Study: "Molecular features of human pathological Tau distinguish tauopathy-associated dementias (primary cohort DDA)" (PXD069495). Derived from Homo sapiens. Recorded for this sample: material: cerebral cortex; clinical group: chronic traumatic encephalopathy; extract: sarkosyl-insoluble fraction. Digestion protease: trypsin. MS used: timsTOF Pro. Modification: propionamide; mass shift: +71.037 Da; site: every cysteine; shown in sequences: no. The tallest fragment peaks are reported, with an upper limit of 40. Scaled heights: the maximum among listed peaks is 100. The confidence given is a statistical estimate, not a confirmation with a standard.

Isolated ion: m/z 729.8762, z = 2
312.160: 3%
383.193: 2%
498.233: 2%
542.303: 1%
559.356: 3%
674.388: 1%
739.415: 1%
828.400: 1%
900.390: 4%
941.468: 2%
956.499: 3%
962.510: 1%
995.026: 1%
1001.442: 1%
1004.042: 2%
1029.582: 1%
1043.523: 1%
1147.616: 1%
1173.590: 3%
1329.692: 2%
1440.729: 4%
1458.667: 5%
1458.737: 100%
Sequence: ERPDCLDTVLAR 0.90
Elemental formula: C60H103N19O21S | Precursor mass error: +5.6 ppm | Matched intensity: 80% | Source protein: Vacuolar protein sorting-associated protein 18 homolog (VPS18, Q9P253) | Protein's organism: Homo sapiens | Neutral mass: 1457.738 Da | Residues the ladder does not order: P3-D4, C5-L6, V9-R12
Interpreted peaks: 559.36 is y5; 674.39 is y6; 1173.59 is y10; 1329.69 is y11; 498.23 is b4; 900.39 is b7; 1001.44 is b8; 1458.74 is precursor